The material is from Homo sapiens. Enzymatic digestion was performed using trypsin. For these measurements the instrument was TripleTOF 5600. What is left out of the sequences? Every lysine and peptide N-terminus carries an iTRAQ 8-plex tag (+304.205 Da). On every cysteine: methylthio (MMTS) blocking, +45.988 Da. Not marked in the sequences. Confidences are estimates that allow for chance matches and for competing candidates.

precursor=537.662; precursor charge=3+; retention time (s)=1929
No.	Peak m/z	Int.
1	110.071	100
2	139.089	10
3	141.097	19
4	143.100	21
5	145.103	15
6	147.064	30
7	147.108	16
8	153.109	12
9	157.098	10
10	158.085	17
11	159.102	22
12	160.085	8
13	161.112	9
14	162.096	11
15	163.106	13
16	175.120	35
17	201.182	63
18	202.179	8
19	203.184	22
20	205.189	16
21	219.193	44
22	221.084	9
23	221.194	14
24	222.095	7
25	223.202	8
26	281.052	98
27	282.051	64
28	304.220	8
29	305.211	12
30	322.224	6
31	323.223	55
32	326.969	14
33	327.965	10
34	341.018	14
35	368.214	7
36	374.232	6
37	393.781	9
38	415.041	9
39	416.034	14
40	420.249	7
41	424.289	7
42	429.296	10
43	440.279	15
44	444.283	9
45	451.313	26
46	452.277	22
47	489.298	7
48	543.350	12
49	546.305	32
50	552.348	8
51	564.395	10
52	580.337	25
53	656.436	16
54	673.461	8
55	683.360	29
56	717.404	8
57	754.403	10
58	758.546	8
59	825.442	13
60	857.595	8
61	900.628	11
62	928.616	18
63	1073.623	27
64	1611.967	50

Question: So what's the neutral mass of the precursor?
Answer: M = (m/z − 1.00728) × 3 = 1609.964 Da.

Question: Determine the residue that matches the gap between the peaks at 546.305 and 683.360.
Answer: That is a gap of 137.055, so it matches histidine (H) (residue mass 137.059).

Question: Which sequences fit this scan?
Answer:
1. RVLIAAHGNSLR, probability 99%

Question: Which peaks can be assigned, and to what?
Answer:
imm H	110.071
y1	175.120
y5	546.305
y6	683.360
b6	928.616
b3-NH3	656.436
y8	825.442
b2-NH3	543.350
b5++	429.296
y7	754.403
b4++	393.781
b3	673.461
b5	857.595